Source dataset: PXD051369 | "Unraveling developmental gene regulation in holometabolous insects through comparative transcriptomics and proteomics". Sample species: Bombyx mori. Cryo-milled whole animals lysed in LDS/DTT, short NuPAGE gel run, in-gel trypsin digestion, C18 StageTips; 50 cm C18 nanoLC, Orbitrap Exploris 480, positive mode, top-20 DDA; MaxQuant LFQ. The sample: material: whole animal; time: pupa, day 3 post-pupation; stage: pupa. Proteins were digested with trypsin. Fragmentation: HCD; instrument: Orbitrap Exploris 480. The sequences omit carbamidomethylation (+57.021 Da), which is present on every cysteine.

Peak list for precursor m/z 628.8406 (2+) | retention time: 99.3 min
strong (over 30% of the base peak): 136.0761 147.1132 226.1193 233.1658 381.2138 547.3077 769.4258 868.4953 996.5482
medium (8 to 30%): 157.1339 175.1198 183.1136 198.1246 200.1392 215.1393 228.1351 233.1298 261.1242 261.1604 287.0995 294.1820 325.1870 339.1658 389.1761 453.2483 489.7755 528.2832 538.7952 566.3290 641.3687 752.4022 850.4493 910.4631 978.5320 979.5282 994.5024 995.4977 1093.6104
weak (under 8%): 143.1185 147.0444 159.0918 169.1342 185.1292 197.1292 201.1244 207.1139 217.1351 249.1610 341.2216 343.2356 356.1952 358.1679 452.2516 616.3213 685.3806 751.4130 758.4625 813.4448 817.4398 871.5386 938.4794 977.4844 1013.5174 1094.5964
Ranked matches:
1. YPQVQLFSFK (prob. 0.99)
PTMs: none
Formula: C62H89N13O15
Intensity explained: 74%
Backbone bonds with an ion: 9 of 9
Protein match: Nuclear pore membrane glycoprotein 210 (A0A8R2R2V3)
Species: Bombyx mori
Neutral mass: 1255.667 Da
Peak annotations:
136.08 imm Y
147.11 y_1
198.12 internal PQ-CO
200.14 internal QV-CO
226.12 internal PQ
228.14 internal QV
233.13 a_2
233.17 internal LF-CO
261.12 b_2
261.16 internal LF
294.18 y_2
325.19 internal PQV
341.22 internal VQL
356.20 internal QVQ
381.21 y_3
453.25 internal PQVQ
489.78 y_8-H2O++
528.28 y_4
538.80 y_9-NH3++
547.31 y_9++
566.33 internal PQVQL
641.37 y_5
751.41 y_6-H2O
752.40 y_6-NH3
769.43 y_6
868.50 y_7
979.53 y_8-NH3
996.55 y_8
1093.61 y_9